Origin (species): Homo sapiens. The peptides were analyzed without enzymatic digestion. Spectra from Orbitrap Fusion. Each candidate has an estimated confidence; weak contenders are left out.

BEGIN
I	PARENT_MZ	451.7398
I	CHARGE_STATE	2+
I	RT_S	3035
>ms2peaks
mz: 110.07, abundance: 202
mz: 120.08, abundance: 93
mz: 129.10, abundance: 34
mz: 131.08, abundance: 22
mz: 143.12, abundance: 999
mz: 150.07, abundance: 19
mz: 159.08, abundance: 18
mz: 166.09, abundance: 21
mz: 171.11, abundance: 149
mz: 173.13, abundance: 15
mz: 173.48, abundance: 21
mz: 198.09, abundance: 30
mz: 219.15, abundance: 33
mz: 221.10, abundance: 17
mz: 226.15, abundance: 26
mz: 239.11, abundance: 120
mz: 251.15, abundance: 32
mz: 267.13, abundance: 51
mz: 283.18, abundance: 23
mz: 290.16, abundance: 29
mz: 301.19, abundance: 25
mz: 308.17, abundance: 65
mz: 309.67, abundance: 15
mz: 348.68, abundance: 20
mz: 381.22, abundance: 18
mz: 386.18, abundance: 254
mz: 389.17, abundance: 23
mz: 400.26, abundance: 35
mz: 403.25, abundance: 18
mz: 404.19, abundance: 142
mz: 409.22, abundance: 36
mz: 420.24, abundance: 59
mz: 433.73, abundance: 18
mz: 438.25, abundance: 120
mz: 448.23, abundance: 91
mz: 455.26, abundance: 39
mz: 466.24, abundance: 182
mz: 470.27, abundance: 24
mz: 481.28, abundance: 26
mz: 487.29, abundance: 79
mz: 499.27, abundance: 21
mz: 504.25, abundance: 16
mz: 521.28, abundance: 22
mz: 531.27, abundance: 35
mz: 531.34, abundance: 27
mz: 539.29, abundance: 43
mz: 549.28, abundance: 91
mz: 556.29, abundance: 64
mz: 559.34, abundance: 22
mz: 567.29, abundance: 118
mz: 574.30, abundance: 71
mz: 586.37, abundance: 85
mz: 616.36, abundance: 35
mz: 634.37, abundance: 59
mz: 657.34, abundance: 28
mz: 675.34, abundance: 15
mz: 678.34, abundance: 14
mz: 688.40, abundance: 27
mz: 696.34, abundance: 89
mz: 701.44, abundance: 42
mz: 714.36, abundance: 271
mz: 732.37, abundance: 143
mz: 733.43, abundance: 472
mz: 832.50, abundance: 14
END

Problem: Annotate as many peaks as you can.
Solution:
* 166.09 = y1 +F
* 267.13 = y2 +T
* 404.19 = y3 +H
* 574.30 = y5 +GL
* 675.34 = y6 +T
* 732.37 = y7 +G
* 171.11 = b2 +GL
* 386.18 = y3-H2O
* 499.27 = y4-H2O
* 556.29 = y5-H2O
* 657.34 = y6-H2O
* 714.36 = y7-H2O
* 481.28 = b6-H2O
* 309.67 = b7-H2O++
* 143.12 = a2
* 131.08 = GT-CO internal
* 159.08 = GT internal
* 221.10 = HT-H2O internal
* 239.11 = HT internal
* 251.15 = LH internal
* 308.17 = GLH internal
* 409.22 = TGLH internal
* 110.07 = immonium H
* 120.08 = immonium F

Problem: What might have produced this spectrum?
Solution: GLGTGLHTF [near certain, 99%]

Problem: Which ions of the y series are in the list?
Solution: y1, y2, y3, y5, y6 and y7.

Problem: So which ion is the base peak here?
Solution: The signal at m/z 143.12 corresponds to a2, namely the first 2 residues (GL), charge 1+, minus CO.

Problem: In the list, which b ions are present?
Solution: b2.

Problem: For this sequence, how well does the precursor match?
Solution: The theoretical m/z is 451.7402, which gives an error of -0.8 ppm.